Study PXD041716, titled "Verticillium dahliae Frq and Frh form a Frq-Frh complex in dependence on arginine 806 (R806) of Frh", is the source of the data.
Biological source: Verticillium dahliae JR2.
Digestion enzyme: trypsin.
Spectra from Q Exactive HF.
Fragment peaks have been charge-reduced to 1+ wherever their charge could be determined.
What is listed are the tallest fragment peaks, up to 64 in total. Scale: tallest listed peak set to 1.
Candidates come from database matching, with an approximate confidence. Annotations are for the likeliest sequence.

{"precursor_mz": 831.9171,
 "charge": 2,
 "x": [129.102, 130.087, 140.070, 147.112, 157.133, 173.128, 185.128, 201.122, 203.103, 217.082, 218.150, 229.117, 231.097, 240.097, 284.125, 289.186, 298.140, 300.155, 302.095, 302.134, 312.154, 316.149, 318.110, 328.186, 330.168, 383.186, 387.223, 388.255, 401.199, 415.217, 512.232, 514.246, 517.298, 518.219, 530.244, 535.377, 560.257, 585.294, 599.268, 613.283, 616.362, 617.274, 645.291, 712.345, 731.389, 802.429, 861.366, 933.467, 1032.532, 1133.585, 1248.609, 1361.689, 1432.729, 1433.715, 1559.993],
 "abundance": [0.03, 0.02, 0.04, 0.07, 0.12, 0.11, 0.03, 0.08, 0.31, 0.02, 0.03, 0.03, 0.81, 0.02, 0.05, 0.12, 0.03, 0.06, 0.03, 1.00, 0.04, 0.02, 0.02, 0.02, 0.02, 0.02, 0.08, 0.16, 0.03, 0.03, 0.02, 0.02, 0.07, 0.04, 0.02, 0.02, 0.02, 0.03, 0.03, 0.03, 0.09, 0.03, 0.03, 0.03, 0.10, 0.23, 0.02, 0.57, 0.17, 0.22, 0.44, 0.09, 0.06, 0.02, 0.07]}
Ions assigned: 147.112 y1, 218.150 y2, 289.186 y3, 388.255 y4, 517.298 y5, 616.362 y6, 731.389 y7, 802.429 y8, 933.467 y9, 1032.532 y10, 1133.585 y11, 1248.609 y12, 1361.689 y13, 1432.729 y14, 231.097 b2, 302.134 b3, 415.217 b4, 530.244 b5, 129.102 y1-H2O, 130.087 y1-NH3, 201.122 y2-NH3, 284.125 b3-H2O, 512.232 b5-H2O, 613.283 b6-H2O, 712.345 b7-H2O, 203.103 a2, 387.223 a4, 157.133 AI-CO internal, 185.128 AI internal, 217.082 DT internal, 229.117 ID internal, 298.140 DTV-H2O internal, 300.155 AID internal, 316.149 DTV internal, 318.110 MAD internal, 328.186 VEV internal, 401.199 AIDT internal
Best hit: TEAIDTVMADVEVAAK, probability 99%
Modified residues: none
Molecular formula: C70H119N17O27S
Monoisotopic mass: 1661.8182 Da
Share of listed intensity explained: 90%
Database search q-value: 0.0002
Measured neutral mass: 1661.820 Da
Order not shown by the fragments: T1-E2